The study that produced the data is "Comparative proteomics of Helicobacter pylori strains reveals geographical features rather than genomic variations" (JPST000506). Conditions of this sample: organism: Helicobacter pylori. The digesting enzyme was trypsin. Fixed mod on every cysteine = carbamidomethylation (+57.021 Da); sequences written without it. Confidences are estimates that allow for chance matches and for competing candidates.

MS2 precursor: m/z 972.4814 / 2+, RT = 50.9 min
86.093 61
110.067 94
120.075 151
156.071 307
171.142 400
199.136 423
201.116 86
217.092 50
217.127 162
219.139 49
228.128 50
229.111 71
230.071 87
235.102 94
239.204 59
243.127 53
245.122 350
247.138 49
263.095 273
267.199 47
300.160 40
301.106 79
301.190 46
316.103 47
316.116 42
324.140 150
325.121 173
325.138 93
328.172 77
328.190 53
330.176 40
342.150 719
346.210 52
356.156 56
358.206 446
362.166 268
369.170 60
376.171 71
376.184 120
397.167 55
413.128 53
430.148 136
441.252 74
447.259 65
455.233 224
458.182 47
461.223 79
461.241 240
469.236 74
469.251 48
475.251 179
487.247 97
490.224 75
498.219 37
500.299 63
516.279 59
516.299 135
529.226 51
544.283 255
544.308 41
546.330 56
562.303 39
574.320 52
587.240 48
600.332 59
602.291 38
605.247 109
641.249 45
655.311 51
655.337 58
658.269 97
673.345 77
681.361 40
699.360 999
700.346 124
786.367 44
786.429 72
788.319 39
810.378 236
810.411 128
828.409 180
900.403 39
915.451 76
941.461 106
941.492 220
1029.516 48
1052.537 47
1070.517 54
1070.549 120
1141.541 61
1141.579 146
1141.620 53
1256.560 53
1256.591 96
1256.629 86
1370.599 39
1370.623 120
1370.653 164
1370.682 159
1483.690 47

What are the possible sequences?
VVFDLNDAEIEPFLWH 0.99

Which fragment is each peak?
342.150 → y2
346.210 → b3
362.166 → int VFD
376.184 → int FDL
455.233 → y3
461.241 → b4
475.251 → int VFDL
490.224 → int FDLN
546.330 → a5
574.320 → b5
699.360 → y5
786.367 → b7-NH3
810.378 → y6-H2O
828.409 → y6
941.492 → y7
1052.537 → y8-H2O
1070.517 → y8
1141.579 → y9
1256.591 → y10
1370.623 → y11

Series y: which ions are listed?
y2, y3, y5, y6, y7, y8, y9, y10 and y11.

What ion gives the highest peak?
m/z 699.360 corresponds to y5, i.e. the last 5 residues (PFLWH), charge 1+.

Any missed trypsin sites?
Zero.